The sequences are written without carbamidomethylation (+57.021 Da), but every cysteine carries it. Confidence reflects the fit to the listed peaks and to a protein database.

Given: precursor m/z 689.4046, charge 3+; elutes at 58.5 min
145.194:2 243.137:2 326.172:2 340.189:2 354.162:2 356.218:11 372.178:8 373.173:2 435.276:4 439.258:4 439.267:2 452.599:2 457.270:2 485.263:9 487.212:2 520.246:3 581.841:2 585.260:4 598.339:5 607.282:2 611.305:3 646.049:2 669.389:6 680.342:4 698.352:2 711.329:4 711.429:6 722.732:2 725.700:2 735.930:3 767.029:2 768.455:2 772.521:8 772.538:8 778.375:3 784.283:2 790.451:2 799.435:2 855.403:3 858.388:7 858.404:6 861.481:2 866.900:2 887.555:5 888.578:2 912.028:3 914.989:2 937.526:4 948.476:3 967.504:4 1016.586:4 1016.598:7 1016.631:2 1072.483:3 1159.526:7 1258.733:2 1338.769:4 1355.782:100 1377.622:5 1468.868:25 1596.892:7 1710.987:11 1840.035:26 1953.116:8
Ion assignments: {"340.189": "int EIP", "356.218": "b3", "372.178": "int ELE", "435.276": "y8-H2O++", "485.263": "int LELE", "598.339": "b5", "669.389": "y12-H2O++", "711.429": "b6", "772.521": "y7", "790.451": "y14-H2O++", "887.555": "y8", "937.526": "b8", "1016.598": "y9", "1258.733": "y11", "1355.782": "y12", "1468.868": "y13", "1710.987": "y15", "1840.035": "y16", "1953.116": "y17"}
Candidates: {"LLELEIPEIQ[+0.9840]DGTIILKK": "98%"}
PTMs: deamidation on Q10
Formula: C95H164N20O30
Theoretical neutral mass: 2065.1922 Da
Precursor error: -0.1 ppm
Share of listed intensity explained: 64%
Bonds covered: 10 of 17
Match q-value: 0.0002
Protein's organism: Chryseobacterium nematophagum
Residues whose order the peaks leave open: L4-E5, G12-K18

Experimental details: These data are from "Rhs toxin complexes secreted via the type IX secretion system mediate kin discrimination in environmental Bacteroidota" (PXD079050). The sample under study is from Chryseobacterium nematophagum. Sample details: material: culture supernatant (secreted proteins); time: overnight culture; extract: TCA precipitation. Proteins were proteolysed with trypsin. Which instrument? timsTOF HT.